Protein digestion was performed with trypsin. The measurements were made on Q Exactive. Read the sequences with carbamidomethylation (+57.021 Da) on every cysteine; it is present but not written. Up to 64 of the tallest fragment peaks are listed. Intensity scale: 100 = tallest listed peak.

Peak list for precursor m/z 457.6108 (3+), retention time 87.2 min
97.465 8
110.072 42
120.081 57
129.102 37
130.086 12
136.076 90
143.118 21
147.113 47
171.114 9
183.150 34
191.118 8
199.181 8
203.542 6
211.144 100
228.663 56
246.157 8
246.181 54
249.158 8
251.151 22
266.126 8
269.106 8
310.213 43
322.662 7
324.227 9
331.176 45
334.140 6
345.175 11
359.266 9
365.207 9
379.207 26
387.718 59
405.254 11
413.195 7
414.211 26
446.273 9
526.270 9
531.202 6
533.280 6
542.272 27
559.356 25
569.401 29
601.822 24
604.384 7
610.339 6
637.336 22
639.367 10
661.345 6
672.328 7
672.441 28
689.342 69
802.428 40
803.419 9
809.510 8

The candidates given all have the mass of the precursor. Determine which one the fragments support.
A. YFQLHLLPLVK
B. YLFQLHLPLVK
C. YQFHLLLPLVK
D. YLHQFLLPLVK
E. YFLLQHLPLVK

Selected: D, YLHQFLLPLVK.

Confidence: 0.99
Interpreted peaks: [(110.072, "imm H"), (120.081, "imm F"), (129.102, "y1-18"), (130.086, "y1-17"), (136.076, "imm Y"), (147.113, "y1"), (183.150, "int. LP-28"), (211.144, "int. LP"), (228.663, "y4^2+"), (246.181, "y2"), (249.158, "a2"), (251.151, "int. LH"), (266.126, "int. HQ"), (310.213, "int. PLV"), (324.227, "int. LLP"), (345.175, "b5^2+"), (359.266, "y3"), (379.207, "int. LHQ"), (413.195, "int. HQF"), (414.211, "b3"), (542.272, "b4"), (569.401, "y5"), (604.384, "y10^2+"), (661.345, "a5"), (689.342, "b5"), (802.428, "b6")]